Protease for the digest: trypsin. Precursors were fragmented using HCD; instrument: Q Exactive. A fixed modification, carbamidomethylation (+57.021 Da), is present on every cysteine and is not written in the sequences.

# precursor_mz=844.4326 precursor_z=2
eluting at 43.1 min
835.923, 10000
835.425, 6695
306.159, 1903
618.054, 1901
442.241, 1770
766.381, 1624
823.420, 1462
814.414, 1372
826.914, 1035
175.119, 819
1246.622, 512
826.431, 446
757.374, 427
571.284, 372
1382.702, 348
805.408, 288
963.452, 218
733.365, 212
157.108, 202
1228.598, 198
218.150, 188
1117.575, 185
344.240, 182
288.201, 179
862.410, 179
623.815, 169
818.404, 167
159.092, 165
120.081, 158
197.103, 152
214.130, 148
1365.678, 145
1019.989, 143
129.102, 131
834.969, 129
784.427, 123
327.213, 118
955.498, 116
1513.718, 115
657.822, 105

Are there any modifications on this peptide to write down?
Modifications to report: none.

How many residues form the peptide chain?
Length: 14 residues.

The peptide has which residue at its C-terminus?
R, that is, arginine.

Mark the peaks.
ion	m/z
y1-18	157.108
y1	175.119
b2-17	197.103
b2	214.130
y2	306.159
b3	327.213
b4	442.241
b5	571.284
y10^2	623.815
y6	733.365
b13^2	757.374
precursor-18^2	835.425
precursor-17^2	835.923
y7	862.410
b8	955.498
y9	1117.575
y10	1246.622
b12-17	1365.678
b12	1382.702

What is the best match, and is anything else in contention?
1. GRLDEVREQVAEMR | 99%

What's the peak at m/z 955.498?
Identity of m/z 955.498: b8 - the first 8 residues (GRLDEVRE), charge 1+.

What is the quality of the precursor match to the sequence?
Theoretical m/z = 844.4309, thus error = +2.1 ppm.

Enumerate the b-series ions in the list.
b2, b3, b4, b5, b8, b12 and b13.